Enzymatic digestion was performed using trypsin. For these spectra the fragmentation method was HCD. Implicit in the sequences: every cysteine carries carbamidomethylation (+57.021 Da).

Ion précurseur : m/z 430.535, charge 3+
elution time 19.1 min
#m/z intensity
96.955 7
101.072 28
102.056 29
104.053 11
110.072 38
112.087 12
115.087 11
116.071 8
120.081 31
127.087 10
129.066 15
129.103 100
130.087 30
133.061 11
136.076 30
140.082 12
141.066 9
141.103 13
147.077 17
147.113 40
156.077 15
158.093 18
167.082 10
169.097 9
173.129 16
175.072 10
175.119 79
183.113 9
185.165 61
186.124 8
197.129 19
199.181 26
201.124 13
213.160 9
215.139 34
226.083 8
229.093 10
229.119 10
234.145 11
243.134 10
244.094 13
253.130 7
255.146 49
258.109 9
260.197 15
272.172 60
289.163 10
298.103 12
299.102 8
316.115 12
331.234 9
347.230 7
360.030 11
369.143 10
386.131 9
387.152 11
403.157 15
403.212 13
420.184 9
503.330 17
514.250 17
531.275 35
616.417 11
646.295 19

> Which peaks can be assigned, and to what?
101.07 = imm(Q), 104.05 = imm(M), 112.09 = imm(R-NH3), 147.08 = a2, 158.09 = y1-NH3, 175.07 = b2, 175.12 = y1, 255.15 = y2-NH3, 272.17 = y2, 386.13 = b4-NH3, 403.16 = b4, 403.21 = y3, 531.28 = y4, 646.30 = y5

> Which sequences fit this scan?
SSNNQLDQMPR
Confidence in the match: near certain
Other possibilities: none close

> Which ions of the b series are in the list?
b2 and b4.